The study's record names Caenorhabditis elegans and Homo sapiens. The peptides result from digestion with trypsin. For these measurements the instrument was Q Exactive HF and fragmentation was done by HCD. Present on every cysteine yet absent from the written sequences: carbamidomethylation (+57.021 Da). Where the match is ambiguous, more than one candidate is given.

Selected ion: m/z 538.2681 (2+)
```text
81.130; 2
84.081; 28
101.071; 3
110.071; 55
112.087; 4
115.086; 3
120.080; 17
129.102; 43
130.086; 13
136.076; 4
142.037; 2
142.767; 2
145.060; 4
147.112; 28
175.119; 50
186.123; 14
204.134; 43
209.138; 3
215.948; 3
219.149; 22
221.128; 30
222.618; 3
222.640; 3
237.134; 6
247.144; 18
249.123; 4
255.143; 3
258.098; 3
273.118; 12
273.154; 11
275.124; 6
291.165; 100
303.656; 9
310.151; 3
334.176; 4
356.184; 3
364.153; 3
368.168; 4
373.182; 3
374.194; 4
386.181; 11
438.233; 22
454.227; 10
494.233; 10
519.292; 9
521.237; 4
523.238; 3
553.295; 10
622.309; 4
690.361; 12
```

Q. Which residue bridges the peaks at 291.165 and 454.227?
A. Peak-to-peak difference 163.062; matches tyrosine (Y), residue mass 163.063.

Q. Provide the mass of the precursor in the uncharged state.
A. 1074.522 Da = 2 × (m/z − 1.00728).

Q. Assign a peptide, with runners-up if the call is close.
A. TFHHVYSGK
Est. probability: 0.99
Not ruled out: none in contention

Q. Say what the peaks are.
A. 84.08 (imm(K-NH3)), 110.07 (imm(H)), 120.08 (imm(F)), 129.10 (y1-H2O), 130.09 (y1-NH3), 136.08 (imm(Y)), 145.06 (internal-SG), 147.11 (y1), 186.12 (y2-H2O), 204.13 (y2), 209.14 (internal-HV-CO), 221.13 (a2), 237.13 (internal-HV), 249.12 (b2), 273.15 (y3-H2O), 275.12 (internal-HH), 291.17 (y3), 368.17 (b3-H2O), 374.19 (internal-HHV), 386.18 (b3), 454.23 (y4), 523.24 (b4), 553.30 (y5), 622.31 (b5), 690.36 (y6)

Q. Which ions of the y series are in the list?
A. y1, y2, y3, y4, y5 and y6.